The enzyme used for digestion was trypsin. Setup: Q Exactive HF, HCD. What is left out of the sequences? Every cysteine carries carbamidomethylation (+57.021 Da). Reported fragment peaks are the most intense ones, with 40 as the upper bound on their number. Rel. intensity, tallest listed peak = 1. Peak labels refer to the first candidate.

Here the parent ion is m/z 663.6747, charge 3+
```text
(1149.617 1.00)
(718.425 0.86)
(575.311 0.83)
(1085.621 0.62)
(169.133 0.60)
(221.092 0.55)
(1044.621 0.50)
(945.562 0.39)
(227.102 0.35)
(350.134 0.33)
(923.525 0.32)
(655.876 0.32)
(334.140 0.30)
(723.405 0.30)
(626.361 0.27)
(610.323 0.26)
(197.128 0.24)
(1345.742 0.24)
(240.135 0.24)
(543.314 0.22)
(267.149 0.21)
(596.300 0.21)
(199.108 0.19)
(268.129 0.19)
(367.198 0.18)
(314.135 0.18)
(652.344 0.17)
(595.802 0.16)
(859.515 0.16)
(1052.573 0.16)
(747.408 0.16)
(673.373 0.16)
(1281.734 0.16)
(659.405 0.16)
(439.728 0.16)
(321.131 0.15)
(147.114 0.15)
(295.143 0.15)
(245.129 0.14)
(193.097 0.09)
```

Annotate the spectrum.
y1 at 147.114, y5 at 610.323, y6 at 723.405, y8 at 923.525, y9 at 1052.573, y10 at 1149.617, y10++ at 575.311, y12 at 1345.742, y12++ at 673.373, b2 at 221.092, b3 at 350.134, y6-CH4SO at 659.405, y10-CH4SO at 1085.621, y10-CH4SO++ at 543.314, y12-CH4SO at 1281.734, a2 at 193.097, internal PES at 314.135, internal GEF at 334.140

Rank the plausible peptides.
YGEFFPVPESILTSM[+15.9949]KK 99%